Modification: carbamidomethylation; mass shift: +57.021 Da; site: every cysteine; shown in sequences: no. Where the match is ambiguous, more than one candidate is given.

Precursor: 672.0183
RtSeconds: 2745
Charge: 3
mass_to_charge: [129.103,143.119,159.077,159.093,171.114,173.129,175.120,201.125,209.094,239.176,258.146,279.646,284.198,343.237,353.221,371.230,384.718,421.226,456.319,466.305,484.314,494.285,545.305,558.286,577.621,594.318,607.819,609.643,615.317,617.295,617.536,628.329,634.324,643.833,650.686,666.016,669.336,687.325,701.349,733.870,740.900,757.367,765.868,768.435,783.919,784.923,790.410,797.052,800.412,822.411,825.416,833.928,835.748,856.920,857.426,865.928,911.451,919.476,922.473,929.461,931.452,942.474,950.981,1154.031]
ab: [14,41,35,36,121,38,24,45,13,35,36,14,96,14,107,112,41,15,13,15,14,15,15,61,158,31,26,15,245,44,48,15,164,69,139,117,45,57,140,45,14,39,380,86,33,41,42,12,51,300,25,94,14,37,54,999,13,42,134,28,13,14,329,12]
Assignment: LGISLEDTQKELEHM(+15.99)VR
Estimated probability: 0.99
PTMs: oxidation on M15 | Chemical formula: C85H144N24O30S | Calculated mass: 2013.0201 Da | Mass error: +6.4 ppm | Explained intensity: 86% | Backbone bonds with an ion: 13 of 16 | Neutral mass: 2013.033 Da | Residues whose order the peaks leave open: T8-K10, M15-V16
Fragment assignments:
- 175.120: y1
- 421.226: y3
- 558.286: y4
- 279.646: y4++
- 687.325: y5
- 800.412: y6
- 929.461: y7
- 643.833: y10++
- 701.349: y11++
- 765.868: y12++
- 822.411: y13++
- 865.928: y14++
- 577.621: y14+++
- 922.473: y15++
- 615.317: y15+++
- 950.981: y16++
- 634.324: y16+++
- 171.114: b2
- 284.198: b3
- 371.230: b4
- 484.314: b5
- 607.819: b11++
- 494.285: y4-CH4SO
- 911.451: y7-H2O
- 733.870: y12-CH4SO++
- 790.410: y13-CH4SO++
- 833.928: y14-CH4SO++
- 856.920: y14-H2O++
- 942.474: y16-NH3++
- 353.221: b4-H2O
- 466.305: b5-H2O
- 143.119: a2
- 343.237: a4
- 456.319: a5
- 650.686: precursor-CH4SO+++
- 666.016: precursor-H2O+++
- 173.129: int IS-CO
- 201.125: int IS
- 258.146: int KE
- 857.426: y14-H2O++ isotope

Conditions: The specimen is from Homo sapiens. How were the ions fragmented? By HCD.